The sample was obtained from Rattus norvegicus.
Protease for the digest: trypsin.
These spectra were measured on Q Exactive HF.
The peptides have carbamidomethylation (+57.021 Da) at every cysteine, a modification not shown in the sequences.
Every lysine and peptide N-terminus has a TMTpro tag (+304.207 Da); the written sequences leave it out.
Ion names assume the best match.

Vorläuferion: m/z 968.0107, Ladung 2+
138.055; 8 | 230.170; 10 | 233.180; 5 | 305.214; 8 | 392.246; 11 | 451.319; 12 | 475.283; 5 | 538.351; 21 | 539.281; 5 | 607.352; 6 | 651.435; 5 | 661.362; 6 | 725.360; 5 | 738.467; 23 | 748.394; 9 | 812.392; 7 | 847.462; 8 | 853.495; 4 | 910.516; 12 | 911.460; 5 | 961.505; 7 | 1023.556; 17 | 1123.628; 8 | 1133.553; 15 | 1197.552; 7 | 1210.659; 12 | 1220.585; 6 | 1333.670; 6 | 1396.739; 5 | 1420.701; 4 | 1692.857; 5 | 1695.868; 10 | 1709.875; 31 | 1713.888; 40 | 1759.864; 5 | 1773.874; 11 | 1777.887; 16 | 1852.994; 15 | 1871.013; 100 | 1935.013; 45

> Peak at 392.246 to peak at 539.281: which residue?
gap=147.035; residue=methionine (M) with oxidation; residue mass=147.035

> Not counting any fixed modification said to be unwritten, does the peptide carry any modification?
Yes, the peptide carries oxidation on M2.

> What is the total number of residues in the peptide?
The peptide has 12 residues.

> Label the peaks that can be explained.
451.319 is y1, 538.351 is y2, 651.435 is y3, 738.467 is y4, 853.495 is y5, 910.516 is y6, 1123.628 is y8, 1210.659 is y9, 1396.739 is y10, 392.246 is b1, 539.281 is b2, 725.360 is b3, 812.392 is b4, 911.460 is b5, 1197.552 is b8, 475.283 is b2-CH4SO, 661.362 is b3-CH4SO, 748.394 is b4-CH4SO, 847.462 is b5-CH4SO, 961.505 is b6-CH4SO, 1133.553 is b8-CH4SO, 1220.585 is b9-CH4SO, 1333.670 is b10-CH4SO, 1420.701 is b11-CH4SO, 1935.013 is precursor, 305.214 is whole tag

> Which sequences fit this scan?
{"SM[Oxidation]WSVNGDSISK": 0.99}

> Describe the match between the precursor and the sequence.
That is an error of +0.2 ppm, since the calculated m/z is 968.0105.

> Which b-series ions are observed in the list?
b1, b2, b3, b4, b5 and b8.

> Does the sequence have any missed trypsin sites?
None were missed.